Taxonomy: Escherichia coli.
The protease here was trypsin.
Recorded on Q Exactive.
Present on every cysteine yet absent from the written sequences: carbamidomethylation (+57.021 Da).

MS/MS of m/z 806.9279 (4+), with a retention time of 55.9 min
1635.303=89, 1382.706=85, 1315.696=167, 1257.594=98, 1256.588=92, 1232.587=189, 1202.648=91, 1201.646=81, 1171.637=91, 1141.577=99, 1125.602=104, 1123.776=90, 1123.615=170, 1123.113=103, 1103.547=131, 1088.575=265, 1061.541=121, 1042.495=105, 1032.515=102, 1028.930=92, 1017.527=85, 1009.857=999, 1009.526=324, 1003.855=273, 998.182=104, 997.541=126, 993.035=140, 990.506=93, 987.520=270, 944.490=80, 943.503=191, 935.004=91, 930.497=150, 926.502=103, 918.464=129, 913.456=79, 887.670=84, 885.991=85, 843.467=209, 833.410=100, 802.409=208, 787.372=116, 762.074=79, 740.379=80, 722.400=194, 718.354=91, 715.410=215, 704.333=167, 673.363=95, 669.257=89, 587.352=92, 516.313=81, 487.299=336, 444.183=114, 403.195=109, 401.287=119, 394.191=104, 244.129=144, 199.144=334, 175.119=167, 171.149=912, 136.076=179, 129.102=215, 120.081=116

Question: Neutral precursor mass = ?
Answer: 3223.682 Da, obtained as 4 × (m/z − 1.00728).

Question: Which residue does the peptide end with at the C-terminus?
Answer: R, that is, arginine.

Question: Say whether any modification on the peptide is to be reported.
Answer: No modifications to list.

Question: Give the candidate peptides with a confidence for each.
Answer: VVSGGTDNHLFLVDLVDKNLTGKEADAALGR, probability 99%

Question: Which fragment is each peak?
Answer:
imm(F): 120.081
a2: 171.149
y1: 175.119
b2: 199.144
int DK: 244.129
y5: 487.299
y7: 673.363
y14 2+: 722.400
y8: 802.409
y17 2+: 885.991
y9: 930.497
y18 2+: 943.503
y10: 987.520
y19 2+: 993.035
y29 3+: 1009.526
y29 3+ isotope: 1009.857
b30 3+: 1017.527
y11: 1088.575
y21 2+: 1123.113
y21 2+ isotope: 1123.615
y12: 1201.646
y12 isotope: 1202.648
y13: 1315.696

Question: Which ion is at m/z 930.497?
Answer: m/z 930.497, ion y9, the last 9 residues (KEADAALGR), charge 1+.